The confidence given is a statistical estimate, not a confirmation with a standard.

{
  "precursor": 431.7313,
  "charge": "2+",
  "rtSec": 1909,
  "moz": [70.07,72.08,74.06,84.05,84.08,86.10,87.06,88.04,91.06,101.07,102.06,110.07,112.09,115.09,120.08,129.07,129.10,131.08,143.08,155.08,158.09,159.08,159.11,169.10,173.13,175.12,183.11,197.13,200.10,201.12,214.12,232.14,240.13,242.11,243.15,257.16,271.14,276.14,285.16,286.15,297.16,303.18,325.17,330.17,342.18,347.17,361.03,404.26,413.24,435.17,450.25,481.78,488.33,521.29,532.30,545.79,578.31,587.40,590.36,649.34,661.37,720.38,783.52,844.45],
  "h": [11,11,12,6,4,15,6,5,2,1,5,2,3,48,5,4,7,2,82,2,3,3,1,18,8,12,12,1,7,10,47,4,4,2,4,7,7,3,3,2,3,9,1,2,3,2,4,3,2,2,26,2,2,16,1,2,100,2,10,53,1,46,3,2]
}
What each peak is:
- y1 +R, 175.12
- y2 +G, 232.14
- y3 +A, 303.18
- y4 +F, 450.25
- y5 +A, 521.29
- y6 +G, 578.31
- y7 +A, 649.34
- y7(2+), 325.17
- y8 +A, 720.38
- b2 +AA, 143.08
- b3 +A, 214.12
- b4 +A, 285.16
- b5 +G, 342.18
- y1-NH3, 158.09
- y3-NH3, 286.15
- a2, 115.09
- a4, 257.16
- int. AG-CO, 101.07
- int. AG, 129.07
- int. AAG, 200.10
- int. AAAG, 271.14
- int. GAF, 276.14
- int. AGAF, 347.17
- R-NH3 immonium, 112.09
- F immonium, 120.08
What it could be:
  AAAAGAFAGR [0.99]
Modified residues: none
Chemical formula: C37H59N13O11
Monoisotopic mass: 861.4457 Da
Mass error: +2.7 ppm
Cleavages seen: 8 of 9
Species: Homo sapiens
Neutral mass: 861.448 Da
Order not fixed by the main ion series: none

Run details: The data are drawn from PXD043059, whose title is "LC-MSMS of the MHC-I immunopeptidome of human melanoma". Derived from Homo sapiens. Experimental condition: extract: MHC class I immunoprecipitated peptides. The peptides went into the measurement without being digested by a protease. Acquisition instrument: orbitrap.